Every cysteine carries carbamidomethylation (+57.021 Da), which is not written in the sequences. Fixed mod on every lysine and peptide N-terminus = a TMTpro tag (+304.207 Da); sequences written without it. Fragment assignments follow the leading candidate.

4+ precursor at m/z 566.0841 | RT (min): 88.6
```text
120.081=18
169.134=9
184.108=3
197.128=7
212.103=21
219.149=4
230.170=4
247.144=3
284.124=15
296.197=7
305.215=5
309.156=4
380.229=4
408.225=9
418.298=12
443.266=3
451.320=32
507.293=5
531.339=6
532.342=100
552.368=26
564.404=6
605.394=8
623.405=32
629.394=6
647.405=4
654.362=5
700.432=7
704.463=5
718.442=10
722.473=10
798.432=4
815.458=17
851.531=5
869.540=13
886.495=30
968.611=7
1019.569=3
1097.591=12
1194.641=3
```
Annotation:
451.320  y1
552.368  y2
623.405  y3
722.473  y4
869.540  y5
968.611  y6
418.298  b1
532.342  b2
629.394  b3
700.432  b4
815.458  b5
886.495  b6
1097.591  b8
1194.641  b9
605.394  y3-H2O
704.463  y4-H2O
851.531  y5-H2O
798.432  b5-NH3
169.134  internal PV-CO
184.108  internal NP-CO
197.128  internal PV
212.103  internal NP
219.149  internal VF-CO
247.144  internal VF
284.124  internal PAD
296.197  internal PVV
309.156  internal PNP
408.225  internal PNPV
443.266  internal PVVF
507.293  internal PNPVV
654.362  internal PNPVVF
120.081  imm. F
305.215  cleaved tag
Proposed sequence: LNPADAPNPVVFVATK - 99%
Modified residues: only the fixed ones; Elemental formula: C92[13C]14H171N21[15N]4O28; Mass error: -0.2 ppm; Share of listed intensity explained: 93%; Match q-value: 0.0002; Order not fixed by the main ion series: P7-N8

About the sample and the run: Taxon: Rattus norvegicus. The enzyme used for digestion was trypsin. Which instrument? Q Exactive HF.